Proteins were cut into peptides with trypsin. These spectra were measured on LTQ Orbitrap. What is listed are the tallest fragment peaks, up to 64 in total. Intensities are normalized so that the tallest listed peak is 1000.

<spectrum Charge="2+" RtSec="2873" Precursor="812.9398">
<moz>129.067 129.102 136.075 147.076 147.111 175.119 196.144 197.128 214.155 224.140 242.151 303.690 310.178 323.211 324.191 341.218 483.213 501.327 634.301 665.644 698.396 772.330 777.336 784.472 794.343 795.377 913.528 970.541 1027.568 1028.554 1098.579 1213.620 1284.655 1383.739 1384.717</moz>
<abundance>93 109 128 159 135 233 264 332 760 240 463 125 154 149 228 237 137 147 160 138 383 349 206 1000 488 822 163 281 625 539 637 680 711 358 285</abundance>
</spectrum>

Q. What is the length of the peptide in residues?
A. Length: 16 residues.

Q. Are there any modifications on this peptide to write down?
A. Yes, it is modified: deamidation on N5.

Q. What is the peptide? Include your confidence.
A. QIVAN(+0.98)AGGEPSVVLNR (0.99)

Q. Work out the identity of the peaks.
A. 129.067 (internal AG), 175.119 (y1), 214.155 (a2), 224.140 (b2-H2O), 242.151 (b2), 323.211 (b3-H2O), 324.191 (b3-NH3), 341.218 (b3), 501.327 (y4), 784.472 (y7), 913.528 (y8), 970.541 (y9), 1027.568 (y10), 1098.579 (y11), 1213.620 (y12), 1284.655 (y13), 1383.739 (y14)

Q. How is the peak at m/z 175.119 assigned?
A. Assignment for m/z 175.119: y1, i.e. the last residue (R), charge 1+.

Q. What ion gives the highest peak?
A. m/z 784.472 is assigned as y7, that is, the last 7 residues (PSVVLNR), charge 1+.